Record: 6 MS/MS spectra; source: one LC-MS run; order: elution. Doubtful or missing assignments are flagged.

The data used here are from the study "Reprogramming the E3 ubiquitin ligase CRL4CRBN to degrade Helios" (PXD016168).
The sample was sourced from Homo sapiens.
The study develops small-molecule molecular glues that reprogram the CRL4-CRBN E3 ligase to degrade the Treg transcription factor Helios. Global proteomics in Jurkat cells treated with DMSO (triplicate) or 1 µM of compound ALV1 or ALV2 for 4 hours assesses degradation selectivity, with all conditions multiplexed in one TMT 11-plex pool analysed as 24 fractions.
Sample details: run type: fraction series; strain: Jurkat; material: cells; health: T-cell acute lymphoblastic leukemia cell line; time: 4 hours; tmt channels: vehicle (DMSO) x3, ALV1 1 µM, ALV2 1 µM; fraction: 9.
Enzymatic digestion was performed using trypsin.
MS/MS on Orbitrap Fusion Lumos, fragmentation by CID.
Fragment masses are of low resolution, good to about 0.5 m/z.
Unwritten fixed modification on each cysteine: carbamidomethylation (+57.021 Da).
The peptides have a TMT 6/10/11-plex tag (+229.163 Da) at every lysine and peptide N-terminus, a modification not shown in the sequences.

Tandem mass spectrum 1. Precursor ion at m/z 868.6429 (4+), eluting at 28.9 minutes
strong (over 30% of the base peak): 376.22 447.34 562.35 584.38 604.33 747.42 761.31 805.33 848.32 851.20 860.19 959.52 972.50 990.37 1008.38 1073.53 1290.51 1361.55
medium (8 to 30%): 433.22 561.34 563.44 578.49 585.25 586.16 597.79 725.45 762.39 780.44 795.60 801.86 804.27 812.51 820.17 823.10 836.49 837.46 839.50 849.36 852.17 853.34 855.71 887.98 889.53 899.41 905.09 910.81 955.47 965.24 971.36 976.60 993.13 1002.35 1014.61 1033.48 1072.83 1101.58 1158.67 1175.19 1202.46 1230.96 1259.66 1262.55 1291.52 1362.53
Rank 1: no reliable match

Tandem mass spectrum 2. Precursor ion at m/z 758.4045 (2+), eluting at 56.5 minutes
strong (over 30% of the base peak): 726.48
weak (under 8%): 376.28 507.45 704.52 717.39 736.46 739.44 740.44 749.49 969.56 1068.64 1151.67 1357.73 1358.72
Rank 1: AM[+15.9949]VTETMMK
Match probability: 90%
Next best: none close
Source protein: Protein bicaudal D homolog 2 (BICD2, Q8TD16)
Interpreted peaks: y6 969.56, y1 376.28, y2 507.45

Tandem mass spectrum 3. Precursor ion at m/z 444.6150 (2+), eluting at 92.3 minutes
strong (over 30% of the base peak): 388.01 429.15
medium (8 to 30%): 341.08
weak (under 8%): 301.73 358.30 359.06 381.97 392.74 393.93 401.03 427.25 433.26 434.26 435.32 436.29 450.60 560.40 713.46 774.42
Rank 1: none found

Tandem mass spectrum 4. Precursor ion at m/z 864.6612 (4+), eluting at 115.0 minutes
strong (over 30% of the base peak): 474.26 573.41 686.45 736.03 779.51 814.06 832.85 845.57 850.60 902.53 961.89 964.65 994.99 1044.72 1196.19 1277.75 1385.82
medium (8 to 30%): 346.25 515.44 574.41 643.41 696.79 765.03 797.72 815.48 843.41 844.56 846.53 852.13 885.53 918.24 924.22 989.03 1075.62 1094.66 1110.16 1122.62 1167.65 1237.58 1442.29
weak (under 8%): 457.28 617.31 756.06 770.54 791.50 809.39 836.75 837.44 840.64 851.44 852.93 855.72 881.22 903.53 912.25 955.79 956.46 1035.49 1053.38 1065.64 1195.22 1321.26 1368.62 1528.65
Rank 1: DEGATGLRPSGTVSCPICMDGYSEIVQNGR
Match probability: 99%
Next best: none close
Source protein: E3 ubiquitin-protein ligase RNF4 (RNF4, P78317)
Interpreted peaks: b17++ 964.65, y5 573.41, b13++ 736.03, b24++ 1385.82, y8 902.53, b21++ 1196.19, y4 or b2 474.26, b14++ 779.51, y28+++ 994.99, y6 686.45, b15-H2O++ 850.60, b18++ 1044.72, b22++ 1277.75, b19++ 1110.16, b20++ 1167.65, b8++ 515.44, y7 815.48, b25++ 1442.29, y10 1122.62, y13++ 765.03, y3 346.25, y11 1237.58, y8-NH3 885.53, y5 13C 574.41, b23++ 1321.26, y9 1065.64, y13 1528.65, y8 13C 903.53, y12 1368.62

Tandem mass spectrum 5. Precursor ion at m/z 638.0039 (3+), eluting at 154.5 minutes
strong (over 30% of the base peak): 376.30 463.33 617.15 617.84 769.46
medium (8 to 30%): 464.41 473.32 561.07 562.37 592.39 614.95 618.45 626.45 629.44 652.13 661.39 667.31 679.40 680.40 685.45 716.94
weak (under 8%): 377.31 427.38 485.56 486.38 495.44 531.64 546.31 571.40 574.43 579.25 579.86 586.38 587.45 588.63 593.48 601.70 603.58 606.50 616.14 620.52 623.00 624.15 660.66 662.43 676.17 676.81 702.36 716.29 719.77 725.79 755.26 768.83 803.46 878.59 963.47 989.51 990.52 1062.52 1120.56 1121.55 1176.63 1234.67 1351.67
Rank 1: ISDDITDMISESK
Match probability: 90%
Next best: none close
Source protein: 5'-3' DNA helicase ZGRF1 (ZGRF1, Q86YA3)
Interpreted peaks: b9++ 617.15, y1 376.30, y2 463.33, b8++ 561.07, y4 679.40, b10-H2O++ 652.13, y4 13C 680.40, y2 13C 464.41, y3 592.39, y1 13C 377.31, y3-H2O 574.43, b8 1120.56, b7 989.51, b7++ 495.44

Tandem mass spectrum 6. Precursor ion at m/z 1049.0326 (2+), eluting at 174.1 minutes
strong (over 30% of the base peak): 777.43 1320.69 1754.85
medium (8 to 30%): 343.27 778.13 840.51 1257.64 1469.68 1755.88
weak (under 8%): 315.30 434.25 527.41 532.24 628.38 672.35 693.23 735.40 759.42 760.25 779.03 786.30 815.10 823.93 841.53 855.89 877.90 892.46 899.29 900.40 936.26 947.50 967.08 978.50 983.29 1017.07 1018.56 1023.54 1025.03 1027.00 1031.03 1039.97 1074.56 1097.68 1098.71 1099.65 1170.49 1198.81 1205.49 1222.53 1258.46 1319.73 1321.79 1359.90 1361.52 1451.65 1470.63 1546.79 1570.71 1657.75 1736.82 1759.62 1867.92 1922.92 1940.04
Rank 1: IPSTPDSFMDPASALYR
Match probability: 99%
Next best: none close
Source protein: Proteasome subunit beta type-4 (PSMB4, P28070)
Interpreted peaks: y7 777.43, b10 1320.69, y16 1754.85, y11 1257.64, y13 1469.68, b6 840.51, b1 343.27, y16 13C 1755.88, b4 628.38, y16++ 877.90, y14 1570.71, y8 892.46, y16-H2O 1736.82, y15 1657.75, y11 13C 1258.46, y10 1170.49, y9 1023.54, b16 1922.92, y7-H2O 759.42, a1 315.30, b6 13C 841.53, b10 13C 1321.79, b8 1074.56, y13-H2O 1451.65